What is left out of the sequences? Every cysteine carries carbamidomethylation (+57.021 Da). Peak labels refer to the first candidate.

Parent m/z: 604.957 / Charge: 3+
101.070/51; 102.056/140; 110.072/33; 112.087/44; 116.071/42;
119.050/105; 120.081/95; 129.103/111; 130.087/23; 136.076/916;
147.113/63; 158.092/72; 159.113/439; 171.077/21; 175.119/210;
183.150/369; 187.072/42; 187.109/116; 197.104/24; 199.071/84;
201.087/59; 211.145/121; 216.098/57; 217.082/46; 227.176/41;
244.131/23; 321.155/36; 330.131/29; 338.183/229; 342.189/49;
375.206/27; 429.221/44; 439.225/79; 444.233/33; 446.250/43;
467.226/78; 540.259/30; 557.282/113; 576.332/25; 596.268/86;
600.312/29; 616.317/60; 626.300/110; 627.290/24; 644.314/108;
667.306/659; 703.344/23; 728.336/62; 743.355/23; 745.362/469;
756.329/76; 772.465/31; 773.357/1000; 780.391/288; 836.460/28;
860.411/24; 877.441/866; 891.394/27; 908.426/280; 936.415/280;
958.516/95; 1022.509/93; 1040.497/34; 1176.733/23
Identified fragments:
- b7, 773.357
- immonium Y, 136.076
- y7, 877.441
- y5, 667.306
- a7, 745.362
- internal PI-CO, 183.150
- y6, 780.391
- a8, 908.426
- b8, 936.415
- y2, 338.183
- y1, 175.119
- immonium E, 102.056
- internal PI, 211.145
- b5, 557.282
- b6-H2O, 626.300
- b6, 644.314
- y4, 596.268
- internal SE-H2O, 199.071
- y7^2, 439.225
- y3, 467.226
- b7-NH3, 756.329
- y1-NH3, 158.092
- a6, 616.317
- internal AE, 201.087
- internal QS, 216.098
- immonium Q, 101.070
- b3, 342.189
- internal SE, 217.082
- b4, 429.221
- immonium R-NH3, 112.087
- y2-NH3, 321.155
- y8, 1040.497
- b5-NH3, 540.259
- internal AEE, 330.131
- b6-NH3, 627.290
- b2-NH3, 197.104
- y7-NH3, 860.411
Plausible peptides: {"RGQSQSEYPIAEEYR": "very strong"}
Modified residues: none | Chemical formula: C77H117N23O28 | Share of listed intensity explained: 81% | Bonds covered: 12 of 14 | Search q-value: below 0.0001 | Observed mass: 1811.849 Da

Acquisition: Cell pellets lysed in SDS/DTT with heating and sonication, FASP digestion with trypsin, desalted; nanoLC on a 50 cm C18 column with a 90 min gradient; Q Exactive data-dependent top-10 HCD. Recorded for this sample: material: cell pellet. The digest was prepared with trypsin. For these measurements the instrument was Q Exactive.